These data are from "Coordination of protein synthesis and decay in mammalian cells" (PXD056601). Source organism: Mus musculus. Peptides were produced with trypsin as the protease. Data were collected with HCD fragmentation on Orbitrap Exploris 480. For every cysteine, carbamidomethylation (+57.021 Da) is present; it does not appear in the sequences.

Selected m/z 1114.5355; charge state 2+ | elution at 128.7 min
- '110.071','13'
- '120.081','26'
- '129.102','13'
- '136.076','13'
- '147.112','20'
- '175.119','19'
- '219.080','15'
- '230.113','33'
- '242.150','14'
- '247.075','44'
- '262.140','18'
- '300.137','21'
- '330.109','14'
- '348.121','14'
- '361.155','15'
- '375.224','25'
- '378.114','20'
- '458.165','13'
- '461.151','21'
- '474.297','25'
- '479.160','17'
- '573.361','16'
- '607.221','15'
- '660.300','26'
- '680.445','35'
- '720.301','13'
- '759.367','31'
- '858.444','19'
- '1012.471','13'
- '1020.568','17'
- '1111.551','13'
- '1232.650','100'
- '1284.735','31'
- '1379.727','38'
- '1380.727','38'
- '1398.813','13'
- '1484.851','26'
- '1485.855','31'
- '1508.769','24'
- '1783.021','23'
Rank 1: MDMTQLEFPDATFQVVLDK (high)
Mass error: +1.1 ppm; Share of listed intensity explained: 66%; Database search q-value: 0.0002; Order not fixed by the main ion series: M1-D2, P9-D10, A11-Q14
Assignments:
120.081 → immonium F
129.102 → y1-H2O
147.112 → y1
219.080 → a2
230.113 → internal TQ
242.150 → internal QL
247.075 → b2
262.140 → y2
330.109 → internal DMT-H2O
348.121 → internal DMT
361.155 → internal MTQ
375.224 → y3
378.114 → b3
461.151 → b4-H2O
474.297 → y4
479.160 → b4
573.361 → y5
607.221 → b5
660.300 → internal PDATFQ
720.301 → b6
1020.568 → y9
1232.650 → y11
1379.727 → y12
1380.727 → y12 iso1
1508.769 → y13